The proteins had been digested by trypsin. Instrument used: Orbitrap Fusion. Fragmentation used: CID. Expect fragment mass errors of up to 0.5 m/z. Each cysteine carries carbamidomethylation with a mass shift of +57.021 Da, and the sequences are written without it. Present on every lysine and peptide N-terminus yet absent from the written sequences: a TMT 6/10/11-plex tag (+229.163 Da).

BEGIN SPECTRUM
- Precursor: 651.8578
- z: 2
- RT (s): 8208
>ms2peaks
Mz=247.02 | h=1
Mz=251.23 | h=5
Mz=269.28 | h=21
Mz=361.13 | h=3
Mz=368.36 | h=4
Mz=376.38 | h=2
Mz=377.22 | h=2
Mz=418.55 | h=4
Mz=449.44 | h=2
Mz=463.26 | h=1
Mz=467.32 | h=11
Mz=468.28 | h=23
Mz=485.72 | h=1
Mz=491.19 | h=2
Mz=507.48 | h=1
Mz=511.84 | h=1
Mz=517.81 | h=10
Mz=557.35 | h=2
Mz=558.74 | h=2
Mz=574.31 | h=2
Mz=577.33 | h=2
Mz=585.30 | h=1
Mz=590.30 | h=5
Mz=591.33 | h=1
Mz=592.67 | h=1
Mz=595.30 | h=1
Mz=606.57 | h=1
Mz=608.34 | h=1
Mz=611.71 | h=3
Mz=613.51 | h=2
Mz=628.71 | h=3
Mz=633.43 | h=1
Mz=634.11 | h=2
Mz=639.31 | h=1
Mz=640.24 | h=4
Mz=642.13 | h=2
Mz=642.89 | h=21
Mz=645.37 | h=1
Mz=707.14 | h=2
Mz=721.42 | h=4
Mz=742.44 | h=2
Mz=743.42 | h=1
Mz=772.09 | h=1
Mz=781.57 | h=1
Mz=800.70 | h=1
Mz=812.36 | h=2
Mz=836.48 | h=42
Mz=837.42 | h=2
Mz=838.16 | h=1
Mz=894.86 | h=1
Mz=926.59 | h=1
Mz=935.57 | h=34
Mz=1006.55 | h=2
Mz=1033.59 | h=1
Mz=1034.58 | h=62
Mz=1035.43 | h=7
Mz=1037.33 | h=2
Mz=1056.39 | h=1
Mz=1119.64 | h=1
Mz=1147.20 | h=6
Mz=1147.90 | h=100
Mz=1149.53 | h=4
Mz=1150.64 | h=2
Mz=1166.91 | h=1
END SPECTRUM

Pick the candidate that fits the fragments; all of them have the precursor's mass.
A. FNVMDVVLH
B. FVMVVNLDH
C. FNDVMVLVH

The answer is A.

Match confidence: 99%
Assigned peaks: y2-H2O at 251.23, y2 at 269.28, y3 at 368.36, y4-H2O at 449.44, y4 at 467.32, b3 at 590.30, b3 isotope at 591.33, prec-H2O^2+ at 642.89, b4 at 721.42, b5 at 836.48, b5 isotope at 837.42, b6 at 935.57, b7 at 1034.58, b7 isotope at 1035.43, b8 at 1147.90